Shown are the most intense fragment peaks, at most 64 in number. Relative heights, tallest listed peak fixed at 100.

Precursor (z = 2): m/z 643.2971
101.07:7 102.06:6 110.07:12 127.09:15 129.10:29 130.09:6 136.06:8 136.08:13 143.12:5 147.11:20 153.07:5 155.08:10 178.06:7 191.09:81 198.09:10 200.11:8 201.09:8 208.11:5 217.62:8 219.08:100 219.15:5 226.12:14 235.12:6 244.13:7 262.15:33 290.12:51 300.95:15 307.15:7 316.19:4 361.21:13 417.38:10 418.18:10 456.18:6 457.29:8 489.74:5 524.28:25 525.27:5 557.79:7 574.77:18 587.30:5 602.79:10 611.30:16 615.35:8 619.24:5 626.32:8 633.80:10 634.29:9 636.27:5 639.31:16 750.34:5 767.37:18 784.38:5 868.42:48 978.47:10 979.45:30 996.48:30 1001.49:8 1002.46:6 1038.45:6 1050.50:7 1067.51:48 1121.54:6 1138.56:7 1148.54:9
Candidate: M(+15.99)AAQTQDYVDK
Reliability: 99%
Precursor error: +10.9 ppm
Intensity explained: 69%
Protein match: LTA synthase family protein (KII88_01735, A0AB35FXG1)
Position in protein: 620-630
Protein's organism: Leuconostoc gelidum
Stretches of unproven order: none
Ion assignments:
b2: 219.08
a2: 191.09
b3: 290.12
y9: 1067.51
y7: 868.42
y2: 262.15
y8-17: 979.45
y8: 996.48
y1-18: 129.10
y4: 524.28
y1: 147.11
y6: 767.37
y5: 639.31
b3-64: 226.12
y3: 361.21
imm Y: 136.08
b4: 418.18
b2-64: 155.08
y8-18: 978.47
p-18(2+): 634.29
int(AQ): 200.11
y10: 1138.56
imm Q: 101.07
y2-18: 244.13
y1-17: 130.09
y6-17: 750.34
y8-18(2+): 489.74

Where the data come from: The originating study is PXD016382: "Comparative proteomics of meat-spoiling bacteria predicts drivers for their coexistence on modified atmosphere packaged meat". Conditions of this sample: material: bacterial cells; medium: meat simulation medium; time: exponential growth phase. The proteins underwent trypsin digestion. MS instrument: Q Exactive HF-X | fragmentation: HCD.